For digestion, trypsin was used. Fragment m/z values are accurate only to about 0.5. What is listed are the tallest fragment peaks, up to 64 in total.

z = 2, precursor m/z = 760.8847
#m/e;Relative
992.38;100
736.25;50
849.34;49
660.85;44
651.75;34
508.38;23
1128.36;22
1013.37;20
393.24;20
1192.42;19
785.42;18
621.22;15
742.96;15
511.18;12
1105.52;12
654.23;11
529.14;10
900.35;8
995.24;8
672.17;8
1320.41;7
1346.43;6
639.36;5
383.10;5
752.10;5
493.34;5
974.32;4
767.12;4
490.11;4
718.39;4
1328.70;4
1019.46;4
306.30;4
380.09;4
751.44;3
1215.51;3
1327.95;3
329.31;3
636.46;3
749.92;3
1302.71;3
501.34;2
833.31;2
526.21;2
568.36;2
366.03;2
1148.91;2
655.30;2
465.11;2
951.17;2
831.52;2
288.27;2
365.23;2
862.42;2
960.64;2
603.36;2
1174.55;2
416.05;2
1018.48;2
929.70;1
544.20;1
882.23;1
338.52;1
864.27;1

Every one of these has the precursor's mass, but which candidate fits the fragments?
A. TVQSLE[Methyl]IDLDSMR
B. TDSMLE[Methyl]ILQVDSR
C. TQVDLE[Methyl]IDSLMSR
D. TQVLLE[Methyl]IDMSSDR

Answer: A

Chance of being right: 90%
Peak assignments:
306.30,y2
393.24,y3
508.38,y4
621.22,y5
736.25,y6
849.34,y7
992.38,y8
1105.52,y9
1192.42,y10
1320.41,y11
660.85,y11^2
329.31,b3
529.14,b5
672.17,b6
785.42,b7
900.35,b8
1013.37,b9
1128.36,b10
1215.51,b11
1346.43,b12
490.11,y4-H2O
718.39,y6-H2O
974.32,y8-H2O
1302.71,y11-H2O
651.75,y11-H2O^2
511.18,b5-H2O
654.23,b6-H2O
995.24,b9-H2O
1328.70,b12-H2O
501.34,a5